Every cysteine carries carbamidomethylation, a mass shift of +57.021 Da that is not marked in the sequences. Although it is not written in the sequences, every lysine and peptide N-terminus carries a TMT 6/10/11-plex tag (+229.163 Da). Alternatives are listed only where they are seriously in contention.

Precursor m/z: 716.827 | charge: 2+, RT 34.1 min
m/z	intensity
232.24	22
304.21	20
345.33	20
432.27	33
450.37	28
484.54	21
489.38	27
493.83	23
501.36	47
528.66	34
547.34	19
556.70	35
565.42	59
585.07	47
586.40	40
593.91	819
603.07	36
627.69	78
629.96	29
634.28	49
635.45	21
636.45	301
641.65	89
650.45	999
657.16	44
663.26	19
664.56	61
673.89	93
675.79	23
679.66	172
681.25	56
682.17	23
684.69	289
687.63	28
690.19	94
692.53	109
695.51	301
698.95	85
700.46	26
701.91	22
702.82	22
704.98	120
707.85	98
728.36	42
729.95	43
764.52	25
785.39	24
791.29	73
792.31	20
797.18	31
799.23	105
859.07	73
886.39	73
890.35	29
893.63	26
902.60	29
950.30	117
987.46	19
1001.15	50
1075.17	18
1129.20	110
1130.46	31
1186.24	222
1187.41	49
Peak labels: 797.18 = y7, 636.45 = b3, 799.23 = b4, 886.39 = b5, 1001.15 = b6, 1129.20 = b7, 1186.24 = b8, 707.85 = parent-H2O 2+, 1187.41 = b8 13C
Best match: DYQYSDQGID
Certainty: 90%
Mods: only the fixed ones; Theoretical neutral mass: 1431.6357 Da; Explained intensity: 18%; Organism: Homo sapiens; Peptide ends: one end was not made by the enzyme

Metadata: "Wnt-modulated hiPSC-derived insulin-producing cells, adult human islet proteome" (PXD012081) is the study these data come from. Sample origin: Homo sapiens. Proteins were cut into peptides with trypsin. Tandem mass spectra were obtained on Orbitrap Fusion by means of CID fragmentation. The fragment scans are low resolution (about ±0.5 m/z).